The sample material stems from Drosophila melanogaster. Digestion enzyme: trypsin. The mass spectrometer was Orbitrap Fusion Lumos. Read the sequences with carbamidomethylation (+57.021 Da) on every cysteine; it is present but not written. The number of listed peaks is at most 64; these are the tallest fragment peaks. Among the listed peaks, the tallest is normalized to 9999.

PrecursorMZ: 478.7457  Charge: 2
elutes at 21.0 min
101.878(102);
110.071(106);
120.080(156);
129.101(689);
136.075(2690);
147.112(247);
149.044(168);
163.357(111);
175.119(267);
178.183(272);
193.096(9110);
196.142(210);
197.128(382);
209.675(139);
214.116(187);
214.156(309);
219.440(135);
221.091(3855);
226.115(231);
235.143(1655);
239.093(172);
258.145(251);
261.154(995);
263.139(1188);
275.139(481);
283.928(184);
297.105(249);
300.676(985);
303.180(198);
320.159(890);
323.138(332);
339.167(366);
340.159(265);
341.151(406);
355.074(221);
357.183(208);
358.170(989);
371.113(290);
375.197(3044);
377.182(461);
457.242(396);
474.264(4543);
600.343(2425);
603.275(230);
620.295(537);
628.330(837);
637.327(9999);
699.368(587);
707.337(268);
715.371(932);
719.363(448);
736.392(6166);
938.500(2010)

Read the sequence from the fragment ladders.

Precursor (2+) at m/z 478.7457: neutral mass 955.477 Da.

y series, C-terminal end first, starting from the mass of water plus a proton (19.018):
y1 147.112: +128.094 = K
y2 261.154: +114.042 = N
y3 375.197: +114.043 = N
y4 474.264: +99.067 = V
y5 637.327: +163.063 = Y
y6 736.392: +99.065 = V
Step from the last y ion to MH+: 220.09 = maybe G + Y; order not shown

b series, N-terminal residue first, counted from a proton (1.007):
b2 221.091: +220.084 = maybe G + Y; order not shown
b3 320.159: +99.068 = V

The steps fix (220.084 Da)VYVNNK, where a mass stands for residues that they leave open.

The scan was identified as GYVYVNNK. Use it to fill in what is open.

GY weighs 220.085, for the gap of 220.084.
The peptide's calculated mass is 955.476 Da.

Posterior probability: 99%
Annotation:
* 147.112 = y(1)
* 261.154 = y(2)
* 375.197 = y(3)
* 474.264 = y(4)
* 637.327 = y(5)
* 736.392 = y(6)
* 221.091 = b(2)
* 320.159 = b(3)
* 129.101 = y(1)-H2O
* 358.170 = y(3)-NH3
* 457.242 = y(4)-NH3
* 620.295 = y(5)-NH3
* 719.363 = y(6)-NH3
* 193.096 = a(2)
* 214.116 = internal VN
* 235.143 = internal YV-CO
* 263.139 = internal YV
* 377.182 = internal YVN
* 136.075 = immonium Y